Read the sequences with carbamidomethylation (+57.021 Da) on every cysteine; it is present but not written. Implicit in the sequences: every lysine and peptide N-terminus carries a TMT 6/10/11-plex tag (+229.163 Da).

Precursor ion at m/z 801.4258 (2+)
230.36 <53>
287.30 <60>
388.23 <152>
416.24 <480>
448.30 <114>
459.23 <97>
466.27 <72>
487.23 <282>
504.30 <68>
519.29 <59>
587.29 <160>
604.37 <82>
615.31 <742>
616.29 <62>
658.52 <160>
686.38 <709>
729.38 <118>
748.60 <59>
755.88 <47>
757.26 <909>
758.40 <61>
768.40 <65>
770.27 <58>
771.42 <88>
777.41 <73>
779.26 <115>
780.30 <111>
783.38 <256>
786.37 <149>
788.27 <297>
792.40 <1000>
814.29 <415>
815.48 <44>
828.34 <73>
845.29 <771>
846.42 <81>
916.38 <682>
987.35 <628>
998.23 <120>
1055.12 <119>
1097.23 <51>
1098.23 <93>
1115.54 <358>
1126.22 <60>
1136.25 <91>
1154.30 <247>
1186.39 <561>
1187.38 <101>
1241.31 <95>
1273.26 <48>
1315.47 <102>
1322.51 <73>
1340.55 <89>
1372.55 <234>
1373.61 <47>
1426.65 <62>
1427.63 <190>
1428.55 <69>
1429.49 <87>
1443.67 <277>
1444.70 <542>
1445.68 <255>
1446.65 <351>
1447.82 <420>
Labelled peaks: 448.30 = y4, 604.37 = y6, 788.27 = y8, 845.29 = y9, 916.38 = y10, 987.35 = y11, 1115.54 = y12, 1186.39 = y13, 1315.47 = y14, 658.52 = y14++, 287.30 = b1, 416.24 = b2, 487.23 = b3, 615.31 = b4, 686.38 = b5, 757.26 = b6, 814.29 = b7, 998.23 = b9, 1154.30 = b11, 1241.31 = b12, 1340.55 = b13, 1427.63 = b14, 770.27 = y8-H2O, 771.42 = y8-NH3, 828.34 = y9-NH3, 1322.51 = b13-H2O, 388.23 = a2, 459.23 = a3, 729.38 = a6, 786.37 = a7, 587.29 = a4 or y6-NH3, 792.40 = prec-H2O++, 616.29 = b4 isotope, 758.40 = b6 isotope, 815.48 = b7 isotope, 846.42 = y9 isotope, 1187.38 = y13 isotope, 1428.55 = b14 isotope
Peptide candidates:
1. GEAQAAGPSGVSVSR | 99%
Modified residues: only the fixed ones; Elemental formula: C63[13C]4H113N20[15N]O24; Precursor mass error: -0.1 ppm; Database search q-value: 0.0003; From protein: Kelch repeat and BTB domain-containing protein 11 (KBTBD11, O94819); Protein's organism: Homo sapiens; Precursor neutral mass: 1600.837 Da

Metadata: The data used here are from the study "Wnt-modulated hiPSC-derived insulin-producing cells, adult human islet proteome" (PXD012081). The sample was obtained from Homo sapiens. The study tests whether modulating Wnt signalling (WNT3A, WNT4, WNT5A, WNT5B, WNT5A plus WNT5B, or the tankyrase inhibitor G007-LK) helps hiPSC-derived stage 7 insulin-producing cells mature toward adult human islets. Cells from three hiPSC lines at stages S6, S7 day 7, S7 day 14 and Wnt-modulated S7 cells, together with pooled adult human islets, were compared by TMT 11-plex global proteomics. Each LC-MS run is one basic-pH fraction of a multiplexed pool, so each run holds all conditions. Sample conditions: run type: fraction series; material: hiPSC-derived pancreatic endocrine cells and adult pancreatic islets (mixed in TMT pool); extract: basic pH reversed-phase peptide fraction. The proteins underwent trypsin digestion. The peptide ions were fragmented by CID; the mass spectrometer was Orbitrap Fusion. The fragment scans are low resolution (about ±0.5 m/z).